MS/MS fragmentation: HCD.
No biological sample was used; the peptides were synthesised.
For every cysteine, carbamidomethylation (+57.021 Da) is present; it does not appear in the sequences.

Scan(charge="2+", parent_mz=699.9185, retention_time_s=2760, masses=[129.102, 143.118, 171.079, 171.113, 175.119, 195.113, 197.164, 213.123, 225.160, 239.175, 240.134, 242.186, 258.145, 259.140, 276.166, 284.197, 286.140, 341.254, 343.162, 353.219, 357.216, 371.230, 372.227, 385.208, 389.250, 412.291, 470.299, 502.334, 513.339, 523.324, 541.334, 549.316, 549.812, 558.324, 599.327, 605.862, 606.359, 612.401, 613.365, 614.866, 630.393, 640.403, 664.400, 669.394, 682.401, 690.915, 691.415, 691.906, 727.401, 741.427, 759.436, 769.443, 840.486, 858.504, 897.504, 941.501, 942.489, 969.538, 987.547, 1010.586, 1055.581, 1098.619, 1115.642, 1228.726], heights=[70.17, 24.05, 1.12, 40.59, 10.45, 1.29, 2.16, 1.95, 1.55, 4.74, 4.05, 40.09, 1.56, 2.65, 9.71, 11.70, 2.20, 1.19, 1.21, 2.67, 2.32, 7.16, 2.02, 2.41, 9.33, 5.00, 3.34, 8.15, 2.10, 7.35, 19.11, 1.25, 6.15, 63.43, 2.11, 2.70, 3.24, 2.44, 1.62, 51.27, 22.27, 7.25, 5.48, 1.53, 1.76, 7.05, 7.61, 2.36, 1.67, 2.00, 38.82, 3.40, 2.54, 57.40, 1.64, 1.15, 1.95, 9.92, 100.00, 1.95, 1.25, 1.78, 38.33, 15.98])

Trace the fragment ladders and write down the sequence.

The precursor at m/z 699.9185, charge 2+, has a neutral mass of 1397.822 Da.

y series from the C-terminal end, starting value H2O + H+ (19.018):
y1 175.119: +156.101 = R
y2 276.166: +101.047 = T
y3 389.250: +113.084 = L/I
y4 502.334: +113.084 = L/I
y5 630.393: +128.059 = Q
y6 759.436: +129.043 = E
y7 858.504: +99.068 = V
y8 987.547: +129.043 = E
y9 1115.642: +128.095 = K
y10 1228.726: +113.084 = L/I
Taking the last y ion from MH+ leaves 170.10 = a gap consistent with A + V, or G + L/I

For the b series, read from the N-terminus and start from a proton (1.007):
b2 171.113: +170.106 = a gap consistent with A + V, or G + L/I
b3 284.197: +113.084 = L/I
b4 412.291: +128.094 = K
b5 541.334: +129.043 = E
b6 640.403: +99.069 = V
b7 769.443: +129.040 = E
b8 897.504: +128.061 = Q
b9 1010.586: +113.082 = L/I
Gap from the last b ion to MH+ - H2O: 370.23 = a gap (residues unknown)

Result: (170.106 Da)LKEVEQLLTR, incomplete where a mass is shown. Mass does not tell L from I, so L stands for either.

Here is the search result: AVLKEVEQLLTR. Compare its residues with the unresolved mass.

The gap of 170.106 is AV, calculated 170.106.
Peptide mass: 1397.824 Da (calculated).

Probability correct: 99%
Peaks accounted for: {"987.547": "y8", "558.324": "y9(2+)", "858.504": "y7", "614.866": "y10(2+)", "171.113": "b2", "242.186": "internal LK", "759.436": "y6", "1115.642": "y9", "143.118": "a2", "630.393": "y5", "541.334": "b5", "1228.726": "y10", "284.197": "b3", "175.119": "y1", "969.538": "y8-H2O", "276.166": "y2", "389.250": "y3", "502.334": "y4", "691.415": "prec-H2O(2+) isotope", "523.324": "b5-H2O", "640.403": "b6", "371.230": "internal LKE", "690.915": "prec-H2O(2+)", "549.812": "y9-NH3(2+)", "664.400": "y11(2+)", "412.291": "b4", "240.134": "internal KE-H2O", "769.443": "b7", "470.299": "internal VLKE", "606.359": "y10-H2O(2+) isotope", "605.862": "y10-H2O(2+)", "353.219": "internal LKE-H2O", "259.140": "y2-NH3", "840.486": "y7-H2O", "357.216": "internal KEV", "513.339": "a5", "372.227": "y3-NH3", "741.427": "y6-H2O", "1010.586": "b9", "1098.619": "y9-NH3", "897.504": "b8", "613.365": "y5-NH3", "258.145": "internal KE", "549.316": "y9-H2O(2+)", "341.254": "internal VLK"}